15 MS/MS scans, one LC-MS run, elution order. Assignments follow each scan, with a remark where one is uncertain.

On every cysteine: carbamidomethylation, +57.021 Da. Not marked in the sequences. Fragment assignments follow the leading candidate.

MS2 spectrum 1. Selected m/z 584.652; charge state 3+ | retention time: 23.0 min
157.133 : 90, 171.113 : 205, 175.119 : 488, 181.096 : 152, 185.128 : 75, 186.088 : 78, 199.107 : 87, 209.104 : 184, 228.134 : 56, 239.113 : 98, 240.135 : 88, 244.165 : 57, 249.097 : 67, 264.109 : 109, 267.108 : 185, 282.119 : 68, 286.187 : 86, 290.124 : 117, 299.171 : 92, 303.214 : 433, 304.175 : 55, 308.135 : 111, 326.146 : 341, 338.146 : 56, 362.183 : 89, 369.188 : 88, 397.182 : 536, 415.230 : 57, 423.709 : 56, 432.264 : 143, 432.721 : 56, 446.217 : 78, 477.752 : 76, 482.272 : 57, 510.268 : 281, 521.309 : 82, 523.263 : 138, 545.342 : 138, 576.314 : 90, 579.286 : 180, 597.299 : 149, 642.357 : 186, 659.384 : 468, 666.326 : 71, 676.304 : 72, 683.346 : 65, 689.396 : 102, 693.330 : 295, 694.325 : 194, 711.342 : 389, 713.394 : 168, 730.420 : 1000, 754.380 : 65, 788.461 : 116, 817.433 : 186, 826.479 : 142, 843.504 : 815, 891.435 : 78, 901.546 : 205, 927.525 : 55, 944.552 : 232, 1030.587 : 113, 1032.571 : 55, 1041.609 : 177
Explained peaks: y1 at 175.12, y2 at 303.21, y4 at 545.34, y5 at 659.38, y6 at 730.42, y7 at 843.50, y8 at 944.55, y9 at 1041.61, y9^2 at 521.31, b3 at 326.15, b4 at 397.18, b5 at 510.27, b6 at 597.30, b7 at 711.34, y2-17 at 286.19, y3-17 at 415.23, y5-17 at 642.36, y6-17 at 713.39, y7-17 at 826.48, y8-17 at 927.53, b3-18 at 308.14, b6-18 at 579.29, b7-18 at 693.33, b9-18 at 891.44, b9-18^2 at 446.22, a4 at 369.19, a5 at 482.27, a7 at 683.35, int(AI-28) at 157.13, int(PT-28) at 171.11, int(PT-18) at 181.10, int(AI) at 185.13, int(AN) at 186.09, int(PT) at 199.11, int(HA) at 209.10, int(NI) at 228.13, int(TH) at 239.11, int(LAN) at 299.17
What it could be: {"STHAISNPTLANIEKR": "99%"}
Bonds covered: 12 of 15
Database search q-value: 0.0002
Source protein: Cytochrome c oxidase polypeptide V (MMYC01_208968, A0A175VWF9)
Residues the ladder does not order: S1-H3, I13-E14

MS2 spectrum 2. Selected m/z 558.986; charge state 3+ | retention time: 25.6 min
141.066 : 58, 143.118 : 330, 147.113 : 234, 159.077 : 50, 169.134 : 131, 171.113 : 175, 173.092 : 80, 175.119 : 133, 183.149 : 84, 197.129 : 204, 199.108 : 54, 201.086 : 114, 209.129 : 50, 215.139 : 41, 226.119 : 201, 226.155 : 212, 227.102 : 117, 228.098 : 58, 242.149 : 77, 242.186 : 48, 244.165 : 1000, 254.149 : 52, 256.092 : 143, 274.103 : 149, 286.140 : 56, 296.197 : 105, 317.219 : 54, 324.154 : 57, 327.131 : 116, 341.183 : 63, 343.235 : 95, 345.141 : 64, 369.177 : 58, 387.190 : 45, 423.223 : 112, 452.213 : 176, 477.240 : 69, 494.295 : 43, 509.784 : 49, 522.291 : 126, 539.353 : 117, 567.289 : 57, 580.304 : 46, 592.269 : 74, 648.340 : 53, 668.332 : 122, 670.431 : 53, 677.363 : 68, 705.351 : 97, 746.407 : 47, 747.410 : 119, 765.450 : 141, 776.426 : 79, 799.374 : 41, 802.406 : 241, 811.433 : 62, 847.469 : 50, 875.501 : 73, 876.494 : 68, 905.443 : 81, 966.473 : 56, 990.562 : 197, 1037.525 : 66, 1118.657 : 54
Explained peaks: y1 at 147.11, y2 at 244.17, y3 at 343.24, y5 at 539.35, y7 at 765.45, y9 at 990.56, y10 at 1118.66, b2 at 171.11, b3 at 286.14, y2-18 at 226.16, y8-18 at 875.50, a2 at 143.12, int(DGT-18) at 256.09, int(DGT) at 274.10, int(PVV) at 296.20, int(PEP) at 324.15, int(ADGT) at 345.14, int(DGTI) at 387.19, int(PEPV) at 423.22, int(PQPE) at 452.21, int(PEPVV) at 522.29, int(PQPEPV) at 648.34
What it could be: {"VADGTIKPQPEPVVPK": "99%"}
Bonds covered: 9 of 15
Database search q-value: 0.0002
Source protein: ATP citrate synthase (MMYC01_202379, A0A175W850)
Residues the ladder does not order: V1-A2, G4-I6, P8-Q9, P10-E11, P12-V13

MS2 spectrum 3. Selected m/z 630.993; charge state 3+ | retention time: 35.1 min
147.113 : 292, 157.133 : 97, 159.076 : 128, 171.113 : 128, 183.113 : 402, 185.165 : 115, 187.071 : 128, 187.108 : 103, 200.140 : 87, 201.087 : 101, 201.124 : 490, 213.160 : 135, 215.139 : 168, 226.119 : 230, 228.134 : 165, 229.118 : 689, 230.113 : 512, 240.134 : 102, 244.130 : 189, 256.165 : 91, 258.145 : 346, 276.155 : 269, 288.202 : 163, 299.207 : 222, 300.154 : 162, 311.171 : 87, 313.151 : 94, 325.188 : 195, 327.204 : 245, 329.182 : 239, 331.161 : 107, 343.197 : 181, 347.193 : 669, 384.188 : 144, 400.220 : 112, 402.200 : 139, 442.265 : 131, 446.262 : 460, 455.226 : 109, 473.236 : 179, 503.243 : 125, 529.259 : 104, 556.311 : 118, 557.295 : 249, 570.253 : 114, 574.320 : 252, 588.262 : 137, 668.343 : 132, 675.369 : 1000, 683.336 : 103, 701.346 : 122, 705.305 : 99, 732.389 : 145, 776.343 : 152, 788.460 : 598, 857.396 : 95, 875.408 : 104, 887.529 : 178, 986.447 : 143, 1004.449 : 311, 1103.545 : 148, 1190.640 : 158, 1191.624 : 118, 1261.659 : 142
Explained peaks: y1 at 147.11, y2 at 276.16, y3 at 347.19, y4 at 446.26, y5 at 574.32, y6 at 675.37, y7 at 788.46, y8 at 887.53, y11 at 1190.64, y12 at 1261.66, b2 at 229.12, b3 at 300.15, b7 at 701.35, b9 at 875.41, b10 at 1004.45, y2-18 at 258.15, y3-18 at 329.18, y5-18 at 556.31, y5-17 at 557.30, b7-18 at 683.34, b9-18 at 857.40, b10-18 at 986.45, a2 at 201.12, int(AS) at 159.08, int(VA) at 171.11, int(VL-28) at 185.17, int(DA) at 187.07, int(KA) at 200.14, int(AE) at 201.09, int(VL) at 213.16, int(LT) at 215.14, int(QV) at 228.13, int(TQ) at 230.11, int(DK) at 244.13, int(SDK-18) at 313.15, int(LTQ-18) at 325.19, int(SDK) at 331.16, int(LTQ) at 343.20, int(TQVA) at 400.22, int(ASDK) at 402.20, int(VLTQ) at 442.27
What it could be: {"LDASDKASSEVLTQVAEK": "99%"}
Bonds covered: 13 of 17
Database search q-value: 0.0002
Source protein: Protein disulfide-isomerase (MMYC01_208773, A0A175VSH5)
Residues the ladder does not order: L1-D2, S4-K6

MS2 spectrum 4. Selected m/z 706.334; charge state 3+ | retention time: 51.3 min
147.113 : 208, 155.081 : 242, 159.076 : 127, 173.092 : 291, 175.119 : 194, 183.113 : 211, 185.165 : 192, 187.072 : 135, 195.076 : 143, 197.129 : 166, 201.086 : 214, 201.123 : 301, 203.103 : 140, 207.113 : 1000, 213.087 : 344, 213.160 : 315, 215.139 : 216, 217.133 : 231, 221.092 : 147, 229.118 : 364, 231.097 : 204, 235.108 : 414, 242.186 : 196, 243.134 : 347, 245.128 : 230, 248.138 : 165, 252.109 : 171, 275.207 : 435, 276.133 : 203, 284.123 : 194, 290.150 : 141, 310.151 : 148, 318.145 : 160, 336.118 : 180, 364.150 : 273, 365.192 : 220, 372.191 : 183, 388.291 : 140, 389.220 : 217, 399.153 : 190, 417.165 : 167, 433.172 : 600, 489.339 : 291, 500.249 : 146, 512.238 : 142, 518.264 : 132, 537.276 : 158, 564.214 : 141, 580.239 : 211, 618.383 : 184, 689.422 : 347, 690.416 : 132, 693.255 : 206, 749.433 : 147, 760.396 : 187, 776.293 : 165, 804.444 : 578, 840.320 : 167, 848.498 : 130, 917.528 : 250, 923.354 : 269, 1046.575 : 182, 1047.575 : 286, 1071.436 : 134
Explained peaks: y1 at 147.11, y2 at 275.21, y3 at 388.29, y4 at 489.34, y5 at 618.38, y6 at 689.42, y7 at 804.44, y8 at 917.53, y9 at 1046.58, b2 at 245.13, b5 at 580.24, b7 at 840.32, b8-18 at 923.35, a2 at 217.13, int(PGY) at 318.15, int(GYD) at 336.12, int(PGYD) at 433.17, int(PGYDM) at 564.21, int(PGYDME) at 693.26, y9+i at 1047.58
What it could be: {"FPGYDMETEELDAETLKK picked at isotope +1": "99%"}
Bonds covered: 12 of 17
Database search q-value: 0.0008
Source protein: Large ribosomal subunit protein uL18 C-terminal eukaryotes domain-containing protein (MMYC01_200310, A0A175WE75)
Residues the ladder does not order: F1-P2, G3-D5, M6-E7, T8-E9

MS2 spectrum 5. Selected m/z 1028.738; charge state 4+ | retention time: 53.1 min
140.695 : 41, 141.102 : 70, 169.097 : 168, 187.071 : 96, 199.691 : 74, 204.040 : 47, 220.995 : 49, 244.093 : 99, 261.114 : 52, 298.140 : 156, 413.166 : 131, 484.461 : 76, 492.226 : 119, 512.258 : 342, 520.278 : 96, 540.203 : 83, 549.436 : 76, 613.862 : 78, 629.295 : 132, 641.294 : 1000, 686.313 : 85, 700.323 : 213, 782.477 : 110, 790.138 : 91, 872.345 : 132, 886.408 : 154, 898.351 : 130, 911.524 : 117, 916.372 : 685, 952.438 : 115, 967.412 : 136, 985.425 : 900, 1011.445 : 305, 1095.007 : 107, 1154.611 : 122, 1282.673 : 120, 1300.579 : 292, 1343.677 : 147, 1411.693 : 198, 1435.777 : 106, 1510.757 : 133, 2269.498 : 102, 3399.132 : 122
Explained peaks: y4 at 492.23, y5 at 629.30, y6 at 700.32, y7 at 886.41, y24^2 at 1300.58, b7 at 782.48, b8 at 911.52, b11 at 1154.61, b13 at 1282.67, b14 at 1411.69, b15 at 1510.76, int(EGG) at 244.09, int(PAE) at 298.14, int(PAED) at 413.17
What it could be: {"KLEALNIEGGEGAEVPAEDAVQEGDMDKGTGIWAHDETK picked at isotope +2": "90%"}
Bonds covered: 10 of 38
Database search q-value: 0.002
Source protein: Eukaryotic translation initiation factor 2 subunit beta (MMYC01_200593, A0A175WH25)
Residues the ladder does not order: K1-I7, G9-E11, G12-A13, P16-I32, D36-K39

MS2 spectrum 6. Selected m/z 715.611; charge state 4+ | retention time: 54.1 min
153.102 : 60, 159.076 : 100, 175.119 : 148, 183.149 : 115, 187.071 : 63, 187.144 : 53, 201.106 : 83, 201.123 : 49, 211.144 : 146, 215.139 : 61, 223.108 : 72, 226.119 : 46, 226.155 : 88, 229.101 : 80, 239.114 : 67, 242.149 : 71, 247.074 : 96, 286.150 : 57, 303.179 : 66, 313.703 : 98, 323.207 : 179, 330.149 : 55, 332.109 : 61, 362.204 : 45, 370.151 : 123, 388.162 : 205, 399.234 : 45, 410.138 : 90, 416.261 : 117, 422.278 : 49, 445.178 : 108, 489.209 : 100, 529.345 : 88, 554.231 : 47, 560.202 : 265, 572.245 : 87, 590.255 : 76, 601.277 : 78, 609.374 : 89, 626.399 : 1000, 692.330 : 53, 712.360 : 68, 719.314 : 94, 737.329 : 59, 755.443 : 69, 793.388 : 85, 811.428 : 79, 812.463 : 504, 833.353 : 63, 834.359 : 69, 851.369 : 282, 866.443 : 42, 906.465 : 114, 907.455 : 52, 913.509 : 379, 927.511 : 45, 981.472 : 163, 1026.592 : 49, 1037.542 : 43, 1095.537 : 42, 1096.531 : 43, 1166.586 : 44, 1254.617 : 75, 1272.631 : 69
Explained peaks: y1 at 175.12, y2 at 303.18, y3 at 416.26, y4 at 529.35, y5 at 626.40, y5^2 at 313.70, y6 at 755.44, y7 at 812.46, y8 at 913.51, y9 at 1026.59, b3 at 388.16, b4 at 489.21, b5 at 590.26, b6 at 737.33, b7 at 851.37, b11 at 1272.63, y2-17 at 286.15, y3-17 at 399.23, y5-17 at 609.37, b3-18 at 370.15, b5-18 at 572.25, b6-18 at 719.31, b7-18 at 833.35, b11-18 at 1254.62, a2 at 223.11, int(TG) at 159.08, int(PL-28) at 183.15, int(GE) at 187.07, int(IT-28) at 187.14, int(PM-28) at 201.11, int(PL) at 211.14, int(IT) at 215.14, int(PK) at 226.16, int(PM) at 229.10, int(HT) at 239.11, int(IQ) at 242.15, int(PPK) at 323.21, int(PMT) at 330.15, int(TDD) at 332.11, int(PPKV) at 422.28, int(PMTD) at 445.18, int(PMTDD) at 560.20, b7-18+i at 834.36
What it could be: {"SYHTTFNPPKVPMTDDITGEPLIQR picked at isotope +2": "99%"}
Bonds covered: 15 of 24
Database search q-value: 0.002
Source protein: Adenylate kinase (ADK1, A0A175WAX1)
Residues the ladder does not order: S1-H3, P8-V11, P12-D16

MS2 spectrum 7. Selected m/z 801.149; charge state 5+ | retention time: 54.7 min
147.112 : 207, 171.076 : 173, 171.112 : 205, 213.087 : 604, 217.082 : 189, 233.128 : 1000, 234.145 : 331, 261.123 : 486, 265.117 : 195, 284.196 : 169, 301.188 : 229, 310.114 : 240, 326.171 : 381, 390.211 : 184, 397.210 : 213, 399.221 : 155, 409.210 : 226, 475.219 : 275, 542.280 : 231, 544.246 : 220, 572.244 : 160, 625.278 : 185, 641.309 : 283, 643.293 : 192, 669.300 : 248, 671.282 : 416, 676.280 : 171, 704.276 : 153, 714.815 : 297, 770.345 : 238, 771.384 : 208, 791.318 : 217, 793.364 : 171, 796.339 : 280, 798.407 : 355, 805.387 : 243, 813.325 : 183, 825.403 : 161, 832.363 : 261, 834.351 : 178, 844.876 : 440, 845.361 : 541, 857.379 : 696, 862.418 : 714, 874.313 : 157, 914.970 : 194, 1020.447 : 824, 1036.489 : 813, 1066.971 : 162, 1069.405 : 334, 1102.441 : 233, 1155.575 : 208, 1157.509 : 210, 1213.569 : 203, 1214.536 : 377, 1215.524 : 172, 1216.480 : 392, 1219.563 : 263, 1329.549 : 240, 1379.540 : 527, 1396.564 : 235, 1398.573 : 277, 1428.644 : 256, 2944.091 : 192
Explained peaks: y1 at 147.11, y2 at 234.15, y3 at 397.21, y5 at 671.28, y6 at 770.35, y7 at 857.38, y8 at 1020.45, y9 at 1157.51, y10 at 1214.54, y11 at 1329.55, y12 at 1428.64, y12^2 at 714.82, y13^2 at 796.34, y14^2 at 844.88, b6 at 704.28, b7 at 791.32, b9 at 1069.41, b10 at 1216.48, b11 at 1379.54, int(DGH) at 310.11, int(PDL) at 326.17, int(PYVD) at 475.22, int(PDLTSE) at 643.29, int(PYVDGH) at 669.30
What it could be: {"GSYMQHSYDFYKPDLTSEYPYVDGHYSVNCYSK picked at isotope +1": "99%"}
Bonds covered: 18 of 32
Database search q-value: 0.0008
Source protein: Hydroxymethylglutaryl-CoA synthase (MMYC01_206397, A0A175W068)
Residues the ladder does not order: G1-H6, Y8-D9, K12-Y19, N29-C30

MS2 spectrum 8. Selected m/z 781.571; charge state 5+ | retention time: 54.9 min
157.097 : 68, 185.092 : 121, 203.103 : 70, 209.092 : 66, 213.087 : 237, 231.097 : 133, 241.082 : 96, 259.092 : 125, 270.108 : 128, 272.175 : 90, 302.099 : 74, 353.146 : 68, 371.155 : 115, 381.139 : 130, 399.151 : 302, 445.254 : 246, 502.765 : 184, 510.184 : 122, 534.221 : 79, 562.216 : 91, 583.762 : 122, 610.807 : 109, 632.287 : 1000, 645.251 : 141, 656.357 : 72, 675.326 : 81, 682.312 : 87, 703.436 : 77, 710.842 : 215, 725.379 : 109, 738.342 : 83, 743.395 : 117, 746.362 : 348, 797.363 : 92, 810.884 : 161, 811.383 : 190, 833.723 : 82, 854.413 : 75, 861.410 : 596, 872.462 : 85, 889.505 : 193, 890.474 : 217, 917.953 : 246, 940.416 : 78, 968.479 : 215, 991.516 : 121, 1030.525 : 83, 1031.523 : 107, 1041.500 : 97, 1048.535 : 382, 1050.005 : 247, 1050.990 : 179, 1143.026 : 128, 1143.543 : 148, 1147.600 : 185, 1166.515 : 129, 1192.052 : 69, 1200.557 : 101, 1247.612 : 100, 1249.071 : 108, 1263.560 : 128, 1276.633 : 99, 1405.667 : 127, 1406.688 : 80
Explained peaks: y5 at 703.44, y7 at 889.51, y7^2 at 445.25, y8^2 at 502.77, y10^2 at 610.81, y11^2 at 675.33, y12^2 at 710.84, y13^2 at 746.36, y14^2 at 810.88, y15^2 at 861.41, y16^2 at 917.95, y17^2 at 968.48, y18^2 at 1050.01, y20^2 at 1143.03, y21^2 at 1200.56, y22^2 at 1249.07, b6 at 656.36, b7 at 743.40, b8 at 890.47, b9 at 991.52, b10 at 1048.54, b11 at 1147.60, b12 at 1276.63, b13 at 1405.67, y18-17^2 at 1041.50, y21-17^2 at 1192.05, b7-18 at 725.38, b8-18 at 872.46, b10-18 at 1030.53, b10-17 at 1031.52, int(GV) at 157.10, int(PD-28) at 185.09, int(TE-28) at 203.10, int(PD) at 213.09, int(TE) at 231.10, int(EE-18) at 241.08, int(EE) at 259.09, int(PDG) at 270.11, int(DGE) at 302.10, int(EPDG) at 399.15, int(PDGEY) at 562.22, y14^2+i at 811.38
What it could be: {"KLGLDESFTGVEEPDGEYTLTEAAETDDGERRPFK picked at isotope +2": "99%"}
Bonds covered: 22 of 34
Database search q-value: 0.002
Source protein: Large ribosomal subunit protein uL18 C-terminal eukaryotes domain-containing protein (MMYC01_200310, A0A175WE75)
Residues the ladder does not order: K1-E6, G16-E17, T26-D27, G29-E30, R31-K35

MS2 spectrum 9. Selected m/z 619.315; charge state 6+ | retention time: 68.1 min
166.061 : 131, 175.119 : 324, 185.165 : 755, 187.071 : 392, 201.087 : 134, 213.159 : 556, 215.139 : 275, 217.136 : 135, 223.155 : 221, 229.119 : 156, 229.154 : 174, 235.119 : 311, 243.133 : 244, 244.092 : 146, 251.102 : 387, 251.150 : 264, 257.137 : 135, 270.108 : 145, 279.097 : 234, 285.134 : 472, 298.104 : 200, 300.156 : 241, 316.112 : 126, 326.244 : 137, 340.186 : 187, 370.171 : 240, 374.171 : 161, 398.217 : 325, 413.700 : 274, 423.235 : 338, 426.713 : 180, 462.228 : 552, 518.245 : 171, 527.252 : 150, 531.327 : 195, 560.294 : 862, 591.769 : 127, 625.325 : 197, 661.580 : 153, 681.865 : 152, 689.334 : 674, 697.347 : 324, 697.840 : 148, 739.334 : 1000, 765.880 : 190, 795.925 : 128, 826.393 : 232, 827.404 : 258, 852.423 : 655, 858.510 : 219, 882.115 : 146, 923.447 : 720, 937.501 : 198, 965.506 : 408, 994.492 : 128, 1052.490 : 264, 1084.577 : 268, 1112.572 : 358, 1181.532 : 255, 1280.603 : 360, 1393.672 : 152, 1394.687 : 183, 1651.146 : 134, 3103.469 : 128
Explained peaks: y1 at 175.12, y3 at 423.24, y4 at 560.29, y5 at 689.33, y6 at 826.39, y6^2 at 413.70, y7 at 923.45, y7^2 at 462.23, y8 at 1052.49, y9 at 1181.53, y10 at 1280.60, y11 at 1393.67, y11^2 at 697.35, y12^2 at 765.88, b2 at 213.16, b3 at 326.24, a2 at 185.17, int(EG) at 187.07, int(EA) at 201.09, int(LE-28) at 215.14, int(HL-28) at 223.16, int(DL) at 229.12, int(PH) at 235.12, int(LE) at 243.13, int(DQ) at 244.09, int(HL) at 251.15, int(FH-28) at 257.14, int(PGD) at 270.11, int(FH) at 285.13, int(EGE-18) at 298.10, int(LEG) at 300.16, int(EGE) at 316.11, int(IFH) at 398.22, y11+i at 1394.69
What it could be: {"IVLEGEADQLPDRTPGDLIFHLVEEPHEHFTR picked at isotope +1": "85%"}
Bonds covered: 13 of 31
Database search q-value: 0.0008
Source protein: DnaJ protein xdj1 (MMYC01_207777, A0A175VW78)
Residues the ladder does not order: I1-V2, E4-F20, F30-T31

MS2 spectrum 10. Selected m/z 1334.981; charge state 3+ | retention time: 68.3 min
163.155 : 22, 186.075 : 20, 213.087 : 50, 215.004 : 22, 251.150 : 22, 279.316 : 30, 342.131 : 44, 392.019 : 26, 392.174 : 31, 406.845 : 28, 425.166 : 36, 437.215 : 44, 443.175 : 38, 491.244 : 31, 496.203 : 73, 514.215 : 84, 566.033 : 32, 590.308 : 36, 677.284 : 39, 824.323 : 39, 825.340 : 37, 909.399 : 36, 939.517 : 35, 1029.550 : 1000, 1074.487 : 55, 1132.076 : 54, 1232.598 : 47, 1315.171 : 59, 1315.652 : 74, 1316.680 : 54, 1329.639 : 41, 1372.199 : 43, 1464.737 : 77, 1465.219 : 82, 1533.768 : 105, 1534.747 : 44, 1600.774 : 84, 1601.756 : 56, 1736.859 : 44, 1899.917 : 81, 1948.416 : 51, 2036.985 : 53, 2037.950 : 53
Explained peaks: y3 at 392.17, y4 at 491.24, y5 at 590.31, y9 at 1029.55, y23^2 at 1315.65, y24^2 at 1372.20, y26^2 at 1465.22, y27^2 at 1533.77, b7 at 824.32, b9 at 1074.49, b2-18 at 213.09, b3-18 at 342.13, b4-18 at 443.18, b5-18 at 514.22, b6-18 at 677.28, b22-18^2 at 1232.60, int(LH) at 251.15, int(ELHG) at 437.22
What it could be: {"ETETAYELHGELPGVDREN(deam)INIEFTDPQTIVVCGR": "35%", "ETETAYELHGELPGVDRENIN(deam)IEFTDPQTIVVCGR": "30%", "ETETAYELHGELPGVDRENINIEFTDPQTIVVCGR picked at isotope +1": "25%"}
Source protein: 30 kDa heat shock protein (MMYC01_201036, A0A175WDG0)

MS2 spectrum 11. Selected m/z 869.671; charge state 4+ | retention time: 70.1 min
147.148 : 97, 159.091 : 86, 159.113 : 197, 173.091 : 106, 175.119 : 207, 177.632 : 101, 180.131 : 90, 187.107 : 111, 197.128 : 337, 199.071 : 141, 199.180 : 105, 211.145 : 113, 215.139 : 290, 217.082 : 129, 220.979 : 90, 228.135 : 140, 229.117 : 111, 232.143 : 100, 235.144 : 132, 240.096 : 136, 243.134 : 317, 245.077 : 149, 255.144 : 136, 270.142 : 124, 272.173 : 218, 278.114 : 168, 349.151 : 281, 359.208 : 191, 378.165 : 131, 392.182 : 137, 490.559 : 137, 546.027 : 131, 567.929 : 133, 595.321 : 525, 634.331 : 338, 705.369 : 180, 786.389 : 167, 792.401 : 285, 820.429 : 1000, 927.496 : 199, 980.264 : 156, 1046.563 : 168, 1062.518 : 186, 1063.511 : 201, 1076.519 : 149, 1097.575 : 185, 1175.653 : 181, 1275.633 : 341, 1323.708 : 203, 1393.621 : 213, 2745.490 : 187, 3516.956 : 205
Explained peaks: y1 at 175.12, y2 at 272.17, y3 at 359.21, y6 at 634.33, y7 at 705.37, y8 at 792.40, b2 at 243.13, b9 at 1097.58, y2-17 at 255.14, a2 at 215.14
What it could be: {"LEVLKEQQELIDEELEQDEENQSAGFASPR picked at isotope +2": "90%"}
Bonds covered: 8 of 29
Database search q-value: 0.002
Source protein: Mitochondrial distribution and morphology protein 38 (MMYC01_207745, A0A175VVR2)
Residues the ladder does not order: L1-E2, V3-E9, L10-Q22, G25-A27

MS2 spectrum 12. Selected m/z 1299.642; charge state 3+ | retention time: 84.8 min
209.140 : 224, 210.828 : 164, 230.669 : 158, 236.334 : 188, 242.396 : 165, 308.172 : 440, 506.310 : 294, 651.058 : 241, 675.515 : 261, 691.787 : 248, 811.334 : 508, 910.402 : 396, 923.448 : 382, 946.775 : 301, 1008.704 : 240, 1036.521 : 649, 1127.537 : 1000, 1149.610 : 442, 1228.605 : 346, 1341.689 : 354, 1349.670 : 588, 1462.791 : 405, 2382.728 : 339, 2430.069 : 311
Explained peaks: y10 at 1127.54, y11 at 1228.61, y12 at 1341.69, b3 at 308.17, b5 at 506.31, b8 at 923.45, b9 at 1036.52, b10 at 1149.61, b12 at 1349.67, b13 at 1462.79
What it could be: {"IGHVVECQILEALGVDYVDESEVLTPADDQFHVAK picked at isotope +1": "90%"}
Bonds covered: 10 of 34
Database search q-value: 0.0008
Source protein: pyridoxal 5'-phosphate synthase (glutamine hydrolyzing) (MMYC01_203934, A0A175WCW2)
Residues the ladder does not order: I1-H3, E6-Q8, E11-A12, G14-V23, P26-K35

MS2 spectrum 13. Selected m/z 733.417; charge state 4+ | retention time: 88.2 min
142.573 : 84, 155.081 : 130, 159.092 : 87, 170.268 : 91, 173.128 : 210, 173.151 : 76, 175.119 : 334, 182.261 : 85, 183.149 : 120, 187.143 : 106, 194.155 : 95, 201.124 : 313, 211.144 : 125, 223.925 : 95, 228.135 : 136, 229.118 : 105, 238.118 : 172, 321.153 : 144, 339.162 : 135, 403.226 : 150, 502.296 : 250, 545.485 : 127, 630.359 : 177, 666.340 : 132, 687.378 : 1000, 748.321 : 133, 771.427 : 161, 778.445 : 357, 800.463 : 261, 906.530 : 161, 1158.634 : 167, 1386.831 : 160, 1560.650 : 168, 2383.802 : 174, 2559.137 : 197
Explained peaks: y1 at 175.12, y3 at 403.23, y4 at 502.30, y5 at 630.36, y6 at 687.38, y7 at 800.46, b2 at 201.12, b7 at 778.45, b8 at 906.53, a2 at 173.13, int(PG) at 155.08, int(PL-28) at 183.15, int(PL) at 211.14, int(QV) at 228.14, int(LD) at 229.12
What it could be: {"SLLDHVIKPLVEESVIPGTTLGQVLDR picked at isotope +2": "90%"}
Bonds covered: 9 of 26
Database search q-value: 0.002
Source protein: Sorting and assembly machinery component 50 B (MMYC01_201870, A0A175WB66)
Residues the ladder does not order: S1-L2, L3-I7, P9-T20, L25-D26

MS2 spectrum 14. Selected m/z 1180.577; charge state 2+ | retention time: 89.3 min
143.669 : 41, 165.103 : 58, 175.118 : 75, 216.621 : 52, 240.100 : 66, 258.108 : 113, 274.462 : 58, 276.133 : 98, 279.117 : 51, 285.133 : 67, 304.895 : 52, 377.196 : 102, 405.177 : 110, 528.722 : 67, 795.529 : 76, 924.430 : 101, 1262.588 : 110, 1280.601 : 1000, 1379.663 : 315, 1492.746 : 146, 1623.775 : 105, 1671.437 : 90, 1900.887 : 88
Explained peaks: y1 at 175.12, y3 at 377.20, y8 at 924.43, y12 at 1280.60, y13 at 1379.66, y14 at 1492.75, y15 at 1623.78, y12-18 at 1262.59, int(QE-18) at 240.10, int(QE) at 258.11, int(FQ) at 276.13, int(FM) at 279.12, int(FQE) at 405.18
What it could be: {"LAFQEFMIVPSTAPSFSEAMR picked at isotope +1": "90%"}
Bonds covered: 7 of 20
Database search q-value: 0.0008
Source protein: Enolase (MMYC01_204193, A0A175W3F4)
Residues the ladder does not order: L1-F6, P10-A13, P14-E18, A19-M20

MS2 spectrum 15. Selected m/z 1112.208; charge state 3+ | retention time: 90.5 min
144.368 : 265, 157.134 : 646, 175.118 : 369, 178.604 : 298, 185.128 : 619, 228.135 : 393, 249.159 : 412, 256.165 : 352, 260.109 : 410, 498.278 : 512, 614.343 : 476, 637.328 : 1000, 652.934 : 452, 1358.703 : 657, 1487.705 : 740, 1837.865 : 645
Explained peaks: y1 at 175.12, y5 at 637.33, y12 at 1487.71, b2 at 185.13, b3 at 256.17, a2 at 157.13, int(GVA) at 228.14
What it could be: {"AIAMGVAIGSGYLYETTFEKEVYSDLYGER picked at isotope +2": "60%"}

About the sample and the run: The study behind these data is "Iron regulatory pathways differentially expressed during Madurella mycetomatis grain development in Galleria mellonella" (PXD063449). Biological source: Madurella mycetomatis. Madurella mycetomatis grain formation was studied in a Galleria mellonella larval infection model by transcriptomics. Sample details: strain: MM55; material: mycelia; treatment: iron limitation; time: 7 days; medium: iron-deplete yeast nitrogen base with glucose and glutamine, pH 6.5; extract: SDS lysate, FASP tryptic digest. The sample was digested using trypsin. The instrument in this experiment was Q Exactive; ions were fragmented by HCD.